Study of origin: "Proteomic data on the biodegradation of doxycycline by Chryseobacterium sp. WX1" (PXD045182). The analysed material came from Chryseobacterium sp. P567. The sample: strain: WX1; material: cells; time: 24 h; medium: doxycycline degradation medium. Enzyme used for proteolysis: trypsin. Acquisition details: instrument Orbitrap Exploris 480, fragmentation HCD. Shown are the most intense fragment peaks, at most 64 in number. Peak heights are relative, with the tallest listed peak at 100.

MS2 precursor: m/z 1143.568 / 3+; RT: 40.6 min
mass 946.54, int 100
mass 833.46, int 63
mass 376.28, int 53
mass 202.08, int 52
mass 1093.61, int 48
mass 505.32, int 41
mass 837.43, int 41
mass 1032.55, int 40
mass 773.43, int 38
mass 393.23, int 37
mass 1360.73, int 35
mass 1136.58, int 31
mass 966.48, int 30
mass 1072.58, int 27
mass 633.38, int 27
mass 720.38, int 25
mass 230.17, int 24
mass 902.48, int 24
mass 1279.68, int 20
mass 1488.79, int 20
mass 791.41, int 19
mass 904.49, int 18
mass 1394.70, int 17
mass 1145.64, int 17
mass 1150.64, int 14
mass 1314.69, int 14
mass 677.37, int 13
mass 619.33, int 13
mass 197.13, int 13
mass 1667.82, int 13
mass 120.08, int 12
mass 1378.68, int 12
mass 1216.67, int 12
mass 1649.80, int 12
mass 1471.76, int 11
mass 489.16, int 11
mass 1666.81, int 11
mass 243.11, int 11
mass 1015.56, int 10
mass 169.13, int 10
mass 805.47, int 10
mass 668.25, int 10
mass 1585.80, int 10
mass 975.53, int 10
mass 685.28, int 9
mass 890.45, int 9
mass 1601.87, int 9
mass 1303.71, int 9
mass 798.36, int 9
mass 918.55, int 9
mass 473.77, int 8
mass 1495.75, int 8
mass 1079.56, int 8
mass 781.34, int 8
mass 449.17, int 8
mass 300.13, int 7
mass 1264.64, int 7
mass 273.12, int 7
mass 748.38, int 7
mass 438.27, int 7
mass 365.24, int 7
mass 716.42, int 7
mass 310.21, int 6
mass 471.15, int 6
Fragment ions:
mz,ion
120.08,Imm-F
230.17,whole tag
243.11,internal NQ
273.12,internal TGN
300.13,internal NQG
365.24,a1
376.28,y1
393.23,b1
449.17,internal FGED
505.32,y2
619.33,b3
633.38,y3
716.42,y4-CH4SO
720.38,b4
773.43,y5-CH4SO
805.47,a5
833.46,b5
837.43,y5
902.48,y6-CH4SO
918.55,a6
946.54,b6
966.48,y6
1015.56,y7-CH4SO
1072.58,y8-CH4SO
1079.56,y7
1093.61,b7
1136.58,y8
1150.64,b8
1264.64,y9
1279.68,b9
1314.69,y10-CH4SO
1378.68,y10
1394.70,b10
1495.75,b11
1585.80,y13-CH4SO
1649.80,y13
1666.81,b13
1667.82,b13+i
Call: [+229.1629]-YPETLIFGEDTGNIGDVNQGLEGM[+15.9949]QEK[+229.1629]
Posterior probability: 0.99
Mods: a TMT 6/10/11-plex tag on the N-terminus, oxidation on M24 and a TMT 6/10/11-plex tag on K27; Formula: C143[13C]8H236N34[15N]2O52S; Calculated monoisotopic mass: 3427.6859 Da; Matched intensity: 69%; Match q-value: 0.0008; Measured neutral mass: 3427.682 Da